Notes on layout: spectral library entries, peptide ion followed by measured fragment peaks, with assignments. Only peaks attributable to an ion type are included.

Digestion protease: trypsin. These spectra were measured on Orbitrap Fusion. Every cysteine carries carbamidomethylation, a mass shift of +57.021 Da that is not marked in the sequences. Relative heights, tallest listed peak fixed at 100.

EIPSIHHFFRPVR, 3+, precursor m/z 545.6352
* {120.0806, 3} "F immonium"
* {157.0970, 2} "int. PS-28"
* {157.1085, 2} "y1-18"
* {167.0817, 3} "int. PS-18"
* {175.1188, 14} "y1"
* {185.0920, 9} "int. PS"
* {197.1284, 14} "int. PV"
* {215.1389, 65} "a2"
* {243.1337, 6} "b2"
* {371.2401, 4} "y3"
* {411.2433, 3} "y6^2"
* {432.5763, 6} "y10^3"
* {432.9089, 7} "y10^3 isotope"
* {435.2357, 4} "int. PSIH"
* {464.9259, 35} "y11^3"
* {465.2604, 42} "y11^3 isotope"
* {471.2603, 3} "y7-17^2"
* {479.7720, 19} "y7^2"
* {539.7881, 5} "y8-17^2"
* {548.3011, 34} "y8^2"
* {604.8424, 16} "y9^2"
* {639.8495, 6} "y10-17^2"
* {648.3610, 37} "y10^2"
* {687.8834, 3} "y11-18^2"
* {688.3743, 17} "y11-17^2"
* {696.8861, 100} "y11^2"
* {821.4756, 3} "y6"
* {941.5113, 5} "y7-17"
* {961.4941, 2} "b8"
Match confidence: very high, 99%

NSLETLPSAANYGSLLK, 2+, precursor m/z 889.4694
* {147.1126, 2} "y1"
* {173.1282, 4} "int. SL-28"
* {174.0870, 4} "a2"
* {184.0712, 3} "b2-18"
* {201.1228, 5} "int. SL"
* {202.0818, 14} "b2"
* {215.1381, 2} "int. TL"
* {238.1176, 2} "int. PSA-18"
* {243.1333, 7} "int. LE"
* {256.1286, 2} "int. PSA"
* {260.1965, 4} "y2"
* {297.1551, 15} "b3-18"
* {298.1375, 4} "b3-17"
* {315.1655, 26} "b3"
* {326.1704, 11} "int. LET-18"
* {327.1652, 2} "int. PSAA"
* {330.1652, 2} "int. SLE"
* {344.1794, 4} "int. LET"
* {441.2056, 3} "int. PSAAN"
* {444.2077, 7} "b4"
* {460.3109, 3} "y4"
* {517.3339, 12} "y5"
* {527.2457, 10} "b5-18"
* {545.2572, 5} "b5"
* {604.2703, 4} "int. PSAANY"
* {640.3301, 2} "b6-18"
* {680.3964, 10} "y6"
* {777.4138, 2} "y7-17"
* {794.4397, 7} "y7"
* {865.4741, 7} "y8"
* {936.5116, 3} "y9"
* {1023.5453, 7} "y10"
* {1102.5929, 5} "y11-18"
* {1103.5682, 3} "y11-17"
* {1120.5970, 100} "y11"
* {1233.6819, 8} "y12"
* {1334.7305, 8} "y13"
* {1463.7661, 2} "y14"
Match confidence: very high, 99%

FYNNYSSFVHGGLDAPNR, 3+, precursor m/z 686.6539
* {120.0809, 92} "F immonium"
* {136.0758, 92} "Y immonium"
* {175.1190, 7} "y1"
* {195.0877, 3} "int. HG"
* {201.0983, 4} "int. NN-28"
* {229.0932, 19} "int. NN"
* {237.1345, 3} "int. VH"
* {250.1187, 6} "int. YN-28"
* {278.1135, 16} "int. YN"
* {283.1441, 100} "a2"
* {304.1293, 9} "int. SSF-18"
* {311.1390, 17} "b2"
* {322.1394, 5} "int. SSF"
* {369.1884, 8} "y3-17"
* {386.2148, 16} "y3"
* {392.1567, 15} "int. YNN"
* {425.1819, 7} "b3"
* {440.2259, 4} "y4-17"
* {457.2520, 86} "y4"
* {468.7362, 44} "y9^2"
* {518.2707, 8} "y10^2"
* {522.1981, 3} "b4-17"
* {572.2800, 12} "y5"
* {591.8048, 7} "y11^2"
* {635.3221, 12} "y12^2"
* {669.8325, 3} "y13-18^2"
* {670.3325, 3} "y13-18^2 isotope"
* {678.8372, 26} "y13^2"
* {742.3859, 18} "y7"
* {760.3690, 16} "y14^2"
* {799.4068, 89} "y8"
* {808.8795, 4} "y15-17^2"
* {817.3908, 11} "y15^2"
* {865.9004, 13} "y16-17^2"
* {874.4122, 20} "y16^2"
* {919.4421, 3} "y9-17"
* {936.4658, 77} "y9"
* {947.4317, 4} "y17-17^2"
* {955.9420, 4} "y17^2"
* {1035.5344, 21} "y10"
* {1182.6036, 8} "y11"
* {1269.6357, 10} "y12"
* {1356.6669, 11} "y13"
Match confidence: very high, 99%

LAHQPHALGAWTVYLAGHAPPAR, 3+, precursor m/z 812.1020
* {136.0754, 50} "Y immonium"
* {159.0915, 47} "W immonium"
* {175.1184, 14} "y1"
* {209.1025, 27} "int. AH"
* {235.1187, 48} "int. PH"
* {266.1244, 59} "int. HQ"
* {304.1768, 10} "b3-18"
* {306.1558, 9} "int. PHA"
* {322.1864, 72} "b3"
* {337.1610, 10} "int. AHQ"
* {423.2339, 26} "y4-17"
* {440.2608, 100} "y4"
* {445.2550, 10} "y9^2"
* {450.2432, 46} "b4"
* {463.2515, 11} "b9^2"
* {498.7718, 14} "b10^2"
* {511.2985, 59} "y5"
* {547.2950, 14} "b5"
* {591.8114, 11} "b11^2"
* {633.3293, 68} "b12-18^2"
* {642.3350, 25} "b12^2"
* {648.3561, 13} "y6"
* {682.8622, 29} "b13-18^2"
* {691.8715, 10} "b13^2"
* {705.3781, 89} "y7"
* {755.3913, 12} "b7"
* {776.4150, 83} "y8"
* {889.4973, 46} "y9"
* {993.0278, 13} "y19^2"
* {996.5333, 25} "b10"
* {1052.5570, 70} "y10"
* {1151.6293, 24} "y11"
* {1252.6791, 31} "y12"
Match confidence: very high, 99%

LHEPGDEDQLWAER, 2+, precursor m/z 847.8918
* {175.1188, 5} "y1"
* {223.1552, 12} "a2"
* {233.1382, 1} "b2-18"
* {239.1136, 4} "int. HE-28"
* {249.0980, 3} "int. HE-18"
* {251.1500, 81} "b2"
* {267.1085, 12} "int. HE"
* {304.1616, 2} "y2"
* {352.1971, 1} "a3"
* {362.1820, 8} "b3-18"
* {375.1980, 6} "y3"
* {380.1925, 76} "b3"
* {514.1760, 2} "int. PGDED"
* {561.2771, 5} "y4"
* {658.2993, 6} "y11^2"
* {674.3624, 3} "y5"
* {791.3481, 7} "y13^2"
* {802.4221, 16} "y6"
* {838.8879, 2} "precursor-18^2"
* {917.4445, 5} "y7"
* {1046.4900, 9} "y8"
* {1161.5184, 1} "y9"
* {1218.5396, 8} "y10"
* {1298.5616, 2} "y11-17"
* {1315.5914, 100} "y11"
* {1426.6265, 7} "y12-18"
* {1444.6335, 19} "y12"
Match confidence: very high, 99%

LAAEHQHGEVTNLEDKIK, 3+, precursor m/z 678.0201
* {129.1022, 51} "y1-18"
* {130.0861, 16} "y1-17"
* {147.1126, 33} "y1"
* {157.1334, 77} "a2"
* {185.1283, 84} "b2"
* {216.0979, 15} "int. TN"
* {244.1290, 14} "int. DK"
* {256.1652, 15} "b3"
* {260.1965, 20} "y2"
* {266.1244, 24} "int. HQ"
* {373.1718, 12} "int. EDK"
* {388.2921, 23} "y3"
* {394.1954, 18} "b7^2"
* {395.1674, 21} "int. EHQ"
* {422.7064, 30} "b8^2"
* {480.7731, 15} "y8^2"
* {487.2271, 93} "b9^2"
* {503.3195, 28} "y4"
* {522.2677, 16} "b5"
* {536.7604, 29} "b10^2"
* {578.2809, 18} "b11-18^2"
* {616.6461, 26} "y16^3"
* {632.3621, 37} "y5"
* {635.3060, 21} "b12-18^2"
* {640.3273, 24} "y17^3"
* {640.6601, 35} "y17^3 isotope"
* {644.3052, 35} "b12^2"
* {650.3270, 19} "b6"
* {672.0150, 17} "precursor-18^3"
* {691.8690, 24} "y12^2"
* {700.8495, 16} "b13^2"
* {745.4448, 37} "y6"
* {746.8924, 13} "y13-18^2"
* {787.3871, 15} "b7"
* {815.4263, 17} "y14-18^2"
* {822.8848, 20} "b15^2"
* {824.4265, 33} "y14^2"
* {859.4877, 41} "y7"
* {880.4378, 17} "y15-17^2"
* {886.9274, 13} "b16^2"
* {887.4337, 16} "b16^2 isotope"
* {888.9453, 29} "y15^2"
* {915.9545, 31} "y16-17^2"
* {924.4649, 100} "y16^2"
* {951.4734, 20} "y17-17^2"
* {959.9828, 65} "y17^2"
* {960.5299, 50} "y8"
* {973.4470, 24} "b9"
* {1059.6044, 31} "y9"
* {1245.6686, 22} "y11"
* {1382.7275, 16} "y12"
Match confidence: very high, 99%